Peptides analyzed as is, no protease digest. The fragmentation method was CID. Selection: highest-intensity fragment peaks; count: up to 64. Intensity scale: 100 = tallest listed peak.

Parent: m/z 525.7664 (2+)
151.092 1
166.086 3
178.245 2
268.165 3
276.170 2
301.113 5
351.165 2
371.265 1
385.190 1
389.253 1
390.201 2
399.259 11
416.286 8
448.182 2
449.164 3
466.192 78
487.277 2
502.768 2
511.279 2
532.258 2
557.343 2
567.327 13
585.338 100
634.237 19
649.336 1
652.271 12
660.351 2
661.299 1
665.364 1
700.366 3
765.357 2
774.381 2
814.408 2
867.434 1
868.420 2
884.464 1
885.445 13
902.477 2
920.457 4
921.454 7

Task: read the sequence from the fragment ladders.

The precursor sits at m/z 525.7664 with charge 2+, so the neutral mass is 1049.518 Da.

y ladder (C-terminus first), start = water + proton (19.018):
y1 166.086: +147.068 = F
y3 351.165: +185.079 = a gap consistent with A + N, or G + Q
y4 466.192: +115.027 = D
y5 652.271: +186.079 = W
y6 765.357: +113.086 = L/I
MH+ minus the last y ion: 285.17 = an unassigned stretch

b ladder (N-terminus first), start = proton (1.007):
b 399.259: +398.252 = an unassigned stretch
b 585.338: +186.079 = W
b 700.366: +115.028 = D
b 814.408: +114.042 = N
b 885.445: +71.037 = A
From the end of the b ladder to the whole peptide (MH+, less water): 147.07 = F

So far the sequence reads [285.17]LWDNAF, with masses in place of the unread parts. L = Leu or Ile.

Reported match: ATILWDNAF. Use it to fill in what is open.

- ATI: calculated 285.169, observed 285.17
Total: 1049.518 Da calculated, 1049.518 Da from the precursor.

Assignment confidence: confident
Fragment assignments:
- 166.086: y1
- 268.165: b3-H2O
- 301.113: int(DNA)
- 351.165: y3
- 371.265: a4
- 399.259: b4
- 448.182: y4-H2O
- 449.164: y4-NH3
- 466.192: y4
- 557.343: a5
- 567.327: b5-H2O
- 585.338: b5
- 652.271: y5
- 700.366: b6
- 765.357: y6
- 814.408: b7
- 867.434: b8-H2O
- 868.420: b8-NH3
- 885.445: b8